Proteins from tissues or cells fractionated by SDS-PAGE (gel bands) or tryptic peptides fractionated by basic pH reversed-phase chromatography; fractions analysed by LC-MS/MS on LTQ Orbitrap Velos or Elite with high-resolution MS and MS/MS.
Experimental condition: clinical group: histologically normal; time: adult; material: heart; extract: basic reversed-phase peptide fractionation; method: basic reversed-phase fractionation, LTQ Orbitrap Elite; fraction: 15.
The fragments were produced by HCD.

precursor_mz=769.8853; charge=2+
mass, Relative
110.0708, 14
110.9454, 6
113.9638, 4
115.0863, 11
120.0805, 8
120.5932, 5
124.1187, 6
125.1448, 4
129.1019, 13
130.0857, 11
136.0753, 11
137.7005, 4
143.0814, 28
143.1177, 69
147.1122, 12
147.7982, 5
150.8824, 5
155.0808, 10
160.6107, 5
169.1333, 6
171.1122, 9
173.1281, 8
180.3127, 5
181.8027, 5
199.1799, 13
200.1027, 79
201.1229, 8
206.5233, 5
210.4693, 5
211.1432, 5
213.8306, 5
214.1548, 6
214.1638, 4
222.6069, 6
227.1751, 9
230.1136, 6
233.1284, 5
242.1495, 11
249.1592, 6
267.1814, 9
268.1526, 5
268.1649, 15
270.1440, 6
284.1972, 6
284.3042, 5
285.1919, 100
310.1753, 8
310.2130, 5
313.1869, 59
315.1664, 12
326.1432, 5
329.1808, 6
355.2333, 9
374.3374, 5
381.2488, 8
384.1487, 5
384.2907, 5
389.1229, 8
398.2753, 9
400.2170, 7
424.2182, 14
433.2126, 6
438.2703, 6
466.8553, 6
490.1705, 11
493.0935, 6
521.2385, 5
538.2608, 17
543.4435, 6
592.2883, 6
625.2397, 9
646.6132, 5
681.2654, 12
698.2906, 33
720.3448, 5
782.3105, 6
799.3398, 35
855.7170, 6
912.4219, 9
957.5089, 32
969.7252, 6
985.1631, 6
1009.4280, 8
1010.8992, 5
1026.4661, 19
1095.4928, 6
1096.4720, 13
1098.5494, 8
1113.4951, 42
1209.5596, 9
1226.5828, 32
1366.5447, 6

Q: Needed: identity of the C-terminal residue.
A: The residue is lysine (K).

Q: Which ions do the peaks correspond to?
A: y1 +K 147.11; y2 +Y 310.18; y3 +N 424.22; y4 +N 538.26; y5 +C[Carbamidomethyl] 698.29; y6 +T 799.34; y7 +L 912.42; y8 +N 1026.47; y9 +S 1113.50; y10 +L 1226.58; b2 +AA 143.08; b3 +G 200.10; b4 +I 313.19; y1-H2O 129.10; y1-NH3 130.09; y4-NH3 521.24; y5-NH3 681.27; y6-NH3 782.31; y9-H2O 1095.49; y9-NH3 1096.47; y10-NH3 1209.56; a2 115.09; a4 285.19; internal GI-CO 143.12; internal GI 171.11; internal LS-CO 173.13; internal IL-CO 199.18; internal LS 201.12; internal IL 227.18; internal AGI 242.15; internal GIL 284.20; internal LSN 315.17; internal NLT 329.18; internal AGIL 355.23; internal C[Carbamidomethyl]NN 389.12; internal TC[Carbamidomethyl]NN 490.17; immonium Y 136.08

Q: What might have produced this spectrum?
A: AAGILSNLTC[Carbamidomethyl]NNYK [0.99]

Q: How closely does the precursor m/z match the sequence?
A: A theoretical m/z of 769.8852 puts the error at +0.1 ppm.

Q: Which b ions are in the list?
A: b2, b3 and b4.

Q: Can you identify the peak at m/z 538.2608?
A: The m/z 538.2608 peak is y4, meaning the last 4 residues (NNYK), charge 1+.

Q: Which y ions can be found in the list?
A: y1, y2, y3, y4, y5, y6, y7, y8, y9 and y10.